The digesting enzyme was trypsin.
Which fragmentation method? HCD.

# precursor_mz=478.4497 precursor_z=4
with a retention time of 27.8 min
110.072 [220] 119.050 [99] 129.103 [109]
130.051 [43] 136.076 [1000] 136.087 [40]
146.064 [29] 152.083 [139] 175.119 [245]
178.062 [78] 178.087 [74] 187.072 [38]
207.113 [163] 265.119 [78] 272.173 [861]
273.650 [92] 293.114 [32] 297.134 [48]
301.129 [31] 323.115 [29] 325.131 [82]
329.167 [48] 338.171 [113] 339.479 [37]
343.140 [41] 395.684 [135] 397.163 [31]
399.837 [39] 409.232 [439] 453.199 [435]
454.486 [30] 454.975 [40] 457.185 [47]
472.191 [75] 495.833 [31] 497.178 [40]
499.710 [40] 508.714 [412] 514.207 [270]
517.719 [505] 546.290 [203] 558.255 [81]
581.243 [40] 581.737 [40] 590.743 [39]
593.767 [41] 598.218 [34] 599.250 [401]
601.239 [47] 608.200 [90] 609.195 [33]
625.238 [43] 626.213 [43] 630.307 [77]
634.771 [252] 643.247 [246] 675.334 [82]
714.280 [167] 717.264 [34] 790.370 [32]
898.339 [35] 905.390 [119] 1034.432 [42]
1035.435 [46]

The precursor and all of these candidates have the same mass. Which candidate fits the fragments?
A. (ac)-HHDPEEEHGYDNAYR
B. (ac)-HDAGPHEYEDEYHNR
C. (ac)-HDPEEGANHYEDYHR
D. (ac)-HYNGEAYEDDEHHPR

D, (ac)-HYNGEAYEDDEHHPR.

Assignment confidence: very high
Peak identities: 110.072 -> imm. H; 136.076 -> imm. Y; 152.083 -> a1; 175.119 -> y1; 187.072 -> internal GE; 265.119 -> internal YE-CO; 272.173 -> y2; 273.650 -> y4++; 293.114 -> internal YE; 325.131 -> b2-H2O; 329.167 -> y5-H2O++; 338.171 -> y5++; 343.140 -> b2; 395.684 -> y6++; 399.837 -> y9+++; 409.232 -> y3; 453.199 -> y7++; 457.185 -> b3; 497.178 -> b4-NH3; 508.714 -> y8-H2O++; 514.207 -> b4; 517.719 -> y8++; 546.290 -> y4; 590.743 -> y9-NH3++; 599.250 -> y9++; 625.238 -> b5-H2O; 634.771 -> y10++; 643.247 -> b5; 675.334 -> y5; 714.280 -> b6; 790.370 -> y6; 905.390 -> y7; 1034.432 -> y8; 1035.435 -> y8 isotope